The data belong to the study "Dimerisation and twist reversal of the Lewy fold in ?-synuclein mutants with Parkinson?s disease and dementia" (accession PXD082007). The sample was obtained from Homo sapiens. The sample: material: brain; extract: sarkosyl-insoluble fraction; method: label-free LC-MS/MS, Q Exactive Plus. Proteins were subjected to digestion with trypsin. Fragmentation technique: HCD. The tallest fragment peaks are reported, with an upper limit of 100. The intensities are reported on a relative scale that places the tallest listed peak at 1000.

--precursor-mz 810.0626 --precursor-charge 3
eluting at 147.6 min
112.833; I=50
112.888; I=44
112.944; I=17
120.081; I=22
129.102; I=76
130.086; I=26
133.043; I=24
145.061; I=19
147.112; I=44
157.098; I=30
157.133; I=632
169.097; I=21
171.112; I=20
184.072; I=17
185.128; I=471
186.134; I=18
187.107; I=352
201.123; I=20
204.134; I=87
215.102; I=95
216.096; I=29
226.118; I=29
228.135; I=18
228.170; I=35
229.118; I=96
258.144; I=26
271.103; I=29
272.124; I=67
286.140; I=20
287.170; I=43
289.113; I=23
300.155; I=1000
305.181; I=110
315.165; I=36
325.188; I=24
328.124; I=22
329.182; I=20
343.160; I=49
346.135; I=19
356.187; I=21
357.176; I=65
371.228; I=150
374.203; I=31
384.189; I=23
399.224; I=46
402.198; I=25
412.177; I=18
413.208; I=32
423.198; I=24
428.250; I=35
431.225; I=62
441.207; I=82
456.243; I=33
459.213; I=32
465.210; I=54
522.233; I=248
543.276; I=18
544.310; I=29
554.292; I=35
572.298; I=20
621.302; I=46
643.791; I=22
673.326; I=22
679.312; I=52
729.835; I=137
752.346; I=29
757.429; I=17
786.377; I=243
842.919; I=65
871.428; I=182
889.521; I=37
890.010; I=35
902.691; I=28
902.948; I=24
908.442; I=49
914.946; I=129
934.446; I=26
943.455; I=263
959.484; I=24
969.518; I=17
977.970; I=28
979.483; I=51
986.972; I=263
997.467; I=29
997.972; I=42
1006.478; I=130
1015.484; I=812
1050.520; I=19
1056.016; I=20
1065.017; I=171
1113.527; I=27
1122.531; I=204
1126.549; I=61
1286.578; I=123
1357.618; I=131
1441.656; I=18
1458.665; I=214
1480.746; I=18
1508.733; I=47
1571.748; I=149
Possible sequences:
1) ALDVGSGSGILTAC[+57.0215]FARMVGC[+57.0215]TGK (prob. 0.99)
Modified residues: carbamidomethylation on C14 and carbamidomethylation on C21; Explained intensity: 85%; Bonds covered: 22 of 23; Protein's organism: Homo sapiens; Measured neutral mass: 2427.166 Da; Order not shown by the fragments: A1-L2
Ions assigned: {"120.081": "imm F", "129.102": "y1-H2O", "130.086": "y1-NH3", "133.043": "imm C(cam)", "145.061": "internal GS", "147.112": "y1", "157.098": "internal VG", "157.133": "a2", "171.112": "internal GI", "185.128": "b2", "187.107": "y2-NH3", "201.123": "internal LD-CO", "204.134": "y2", "215.102": "internal DV", "229.118": "internal LD", "258.144": "internal SGI", "272.124": "internal DVG", "287.170": "y3-H2O", "289.113": "internal GSGS", "300.155": "b3", "305.181": "y3", "315.165": "internal GSGI", "371.228": "a4", "399.224": "b4", "428.250": "a5", "456.243": "b5", "465.210": "y4", "522.233": "y5", "543.276": "b6", "621.302": "y6", "643.791": "y11^2+", "679.312": "y12^2+", "729.835": "y13^2+", "752.346": "y7", "786.377": "y14^2+", "842.919": "y15^2+", "871.428": "y16^2+", "908.442": "y8", "914.946": "y17^2+", "934.446": "y18-H2O^2+", "943.455": "y18^2+", "977.970": "y19-H2O^2+", "979.483": "y9", "986.972": "y19^2+", "1006.478": "y20-H2O^2+", "1015.484": "y20^2+", "1056.016": "y21-H2O^2+", "1065.017": "y21^2+", "1113.527": "y22-H2O^2+", "1122.531": "y22^2+", "1126.549": "y10", "1286.578": "y11", "1357.618": "y12", "1458.665": "y13", "1571.748": "y14"}